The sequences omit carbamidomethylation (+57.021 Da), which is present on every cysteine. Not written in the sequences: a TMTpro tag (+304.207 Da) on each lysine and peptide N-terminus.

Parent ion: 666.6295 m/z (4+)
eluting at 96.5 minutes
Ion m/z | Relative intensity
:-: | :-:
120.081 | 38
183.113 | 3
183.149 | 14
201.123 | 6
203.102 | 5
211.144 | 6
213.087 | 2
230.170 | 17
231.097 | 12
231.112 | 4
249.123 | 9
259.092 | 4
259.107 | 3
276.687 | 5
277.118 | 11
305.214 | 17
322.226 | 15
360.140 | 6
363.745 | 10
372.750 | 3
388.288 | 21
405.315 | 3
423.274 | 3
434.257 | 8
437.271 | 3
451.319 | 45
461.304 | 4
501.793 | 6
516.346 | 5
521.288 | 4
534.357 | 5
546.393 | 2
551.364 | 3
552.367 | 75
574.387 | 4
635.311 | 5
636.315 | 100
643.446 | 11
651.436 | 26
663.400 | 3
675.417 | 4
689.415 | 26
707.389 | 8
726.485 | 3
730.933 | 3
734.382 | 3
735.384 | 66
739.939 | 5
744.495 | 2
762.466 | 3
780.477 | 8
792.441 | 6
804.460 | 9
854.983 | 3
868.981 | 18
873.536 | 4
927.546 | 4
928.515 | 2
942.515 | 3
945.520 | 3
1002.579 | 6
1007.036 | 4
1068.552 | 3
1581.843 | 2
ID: ESDVPLKTEEFEVTK
Probability correct: 99%
Alternatives: n/a
Chemical formula: C101[13C]21H198N20[15N]6O38 | Precursor mass error: +0.1 ppm | Bonds covered: 13 of 14 | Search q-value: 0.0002 | Protein's organism: Homo sapiens | Order taken from the database: P5-L6
Marked peaks:
* 120.081 = immonium F
* 183.113 = internal VT-H2O
* 183.149 = internal PL-CO
* 201.123 = internal VT
* 203.102 = internal TE-CO
* 211.144 = internal PL
* 213.087 = internal TE-H2O
* 231.097 = internal TE
* 249.123 = internal EF-CO
* 259.092 = internal EE
* 259.107 = internal EF-H2O
* 276.687 = y2 2+
* 277.118 = internal EF
* 305.214 = intact tag
* 360.140 = internal TEE
* 434.257 = b1
* 451.319 = y1
* 521.288 = b2
* 534.357 = y2-H2O
* 546.393 = internal LK
* 552.367 = y2
* 636.315 = b3
* 643.446 = internal PLK
* 651.436 = y3
* 663.400 = internal KTE
* 689.415 = b7 2+
* 707.389 = a4
* 730.933 = b8-H2O 2+
* 735.384 = b4
* 739.939 = b8 2+
* 744.495 = internal PLKT
* 762.466 = y4-H2O
* 780.477 = y4
* 792.441 = internal KTEE
* 804.460 = b9 2+
* 868.981 = b10 2+
* 873.536 = internal PLKTE
* 927.546 = y5
* 942.515 = b11 2+
* 945.520 = b6
* 1002.579 = internal PLKTEE
* 1007.036 = b12 2+

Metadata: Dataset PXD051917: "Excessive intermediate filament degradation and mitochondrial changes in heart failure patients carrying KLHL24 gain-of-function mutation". Material from Homo sapiens was analysed. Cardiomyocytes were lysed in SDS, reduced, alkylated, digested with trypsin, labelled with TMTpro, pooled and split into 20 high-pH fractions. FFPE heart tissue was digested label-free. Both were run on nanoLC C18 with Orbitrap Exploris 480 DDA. Cleavage enzyme: trypsin. Instrument: Orbitrap Exploris 480, HCD.